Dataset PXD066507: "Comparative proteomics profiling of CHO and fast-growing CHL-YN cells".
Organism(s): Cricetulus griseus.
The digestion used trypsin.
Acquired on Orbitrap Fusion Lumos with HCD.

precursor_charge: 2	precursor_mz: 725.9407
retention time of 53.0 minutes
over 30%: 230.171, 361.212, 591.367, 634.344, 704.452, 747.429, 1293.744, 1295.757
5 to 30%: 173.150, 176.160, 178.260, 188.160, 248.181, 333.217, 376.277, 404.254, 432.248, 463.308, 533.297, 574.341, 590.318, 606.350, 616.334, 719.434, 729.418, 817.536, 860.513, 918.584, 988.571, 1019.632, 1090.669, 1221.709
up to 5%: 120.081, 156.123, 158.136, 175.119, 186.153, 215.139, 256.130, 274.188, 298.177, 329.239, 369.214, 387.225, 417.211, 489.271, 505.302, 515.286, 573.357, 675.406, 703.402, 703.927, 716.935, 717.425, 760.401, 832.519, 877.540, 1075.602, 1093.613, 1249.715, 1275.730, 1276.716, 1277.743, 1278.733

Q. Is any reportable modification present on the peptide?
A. Modified: yes (a TMT 6/10/11-plex tag on the N-terminus and a TMT 6/10/11-plex tag on K9).

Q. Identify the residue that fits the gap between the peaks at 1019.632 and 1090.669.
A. With a residue mass of 71.037, alanine (A) matches the gap of 71.037.

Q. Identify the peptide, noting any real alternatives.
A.
* (tmt)-MATTIIQSK(tmt) - 99%

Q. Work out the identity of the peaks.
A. 376.277 y1; 463.308 y2; 591.367 y3; 704.452 y4; 817.536 y5; 918.584 y6; 1019.632 y7; 1090.669 y8; 361.212 b1; 432.248 b2; 533.297 b3; 634.344 b4; 747.429 b5; 860.513 b6; 988.571 b7; 1075.602 b8; 573.357 y3-H2O; 574.341 y3-NH3; 515.286 b3-H2O; 616.334 b4-H2O; 729.418 b5-H2O; 333.217 a1; 404.254 a2; 505.302 a3; 606.350 a4; 719.434 a5; 832.519 a6; 716.935 precursor-H2O²⁺; 717.425 precursor-NH3²⁺; 215.139 int. TI; 387.225 int. ATTI; 230.171 intact tag